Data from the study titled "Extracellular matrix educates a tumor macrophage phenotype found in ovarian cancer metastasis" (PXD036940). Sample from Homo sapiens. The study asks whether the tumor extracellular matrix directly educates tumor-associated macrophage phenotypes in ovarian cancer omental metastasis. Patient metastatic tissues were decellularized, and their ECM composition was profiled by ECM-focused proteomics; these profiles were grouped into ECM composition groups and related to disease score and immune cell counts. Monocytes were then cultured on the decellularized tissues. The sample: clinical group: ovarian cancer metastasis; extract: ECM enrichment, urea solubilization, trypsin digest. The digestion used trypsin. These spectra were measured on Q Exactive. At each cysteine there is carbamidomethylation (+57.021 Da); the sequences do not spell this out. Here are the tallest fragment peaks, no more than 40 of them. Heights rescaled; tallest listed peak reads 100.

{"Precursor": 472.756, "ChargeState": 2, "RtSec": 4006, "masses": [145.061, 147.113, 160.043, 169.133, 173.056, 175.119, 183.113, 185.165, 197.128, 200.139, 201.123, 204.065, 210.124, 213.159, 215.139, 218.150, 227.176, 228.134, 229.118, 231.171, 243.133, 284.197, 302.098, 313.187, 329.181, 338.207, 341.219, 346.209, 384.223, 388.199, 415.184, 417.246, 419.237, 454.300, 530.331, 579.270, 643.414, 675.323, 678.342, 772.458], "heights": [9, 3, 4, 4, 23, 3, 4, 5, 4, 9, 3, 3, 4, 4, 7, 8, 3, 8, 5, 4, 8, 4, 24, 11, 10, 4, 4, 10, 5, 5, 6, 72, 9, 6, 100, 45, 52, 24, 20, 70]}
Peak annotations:
147.113	y1
218.150	y2
346.209	y3
417.246	y4
530.331	y5
643.414	y6
772.458	y7
173.056	b1
302.098	b2
415.184	b3
200.139	y2-18
201.123	y2-17
329.181	y3-17
145.061	a1
215.139	int(EI-28)
227.176	int(IL)
243.133	int(EI)
313.187	int(LAQ)
384.223	int(LAQA)
Leading candidate: (carb)-EEILAQAK
Confidence: 0.90
Molecular formula: C40H69N11O15 | Bond coverage: 7 of 7 | Source protein: Myosin-9 (MYH9, P35579) | Species: Homo sapiens | Neutral mass: 943.497 Da | Order taken from the database: none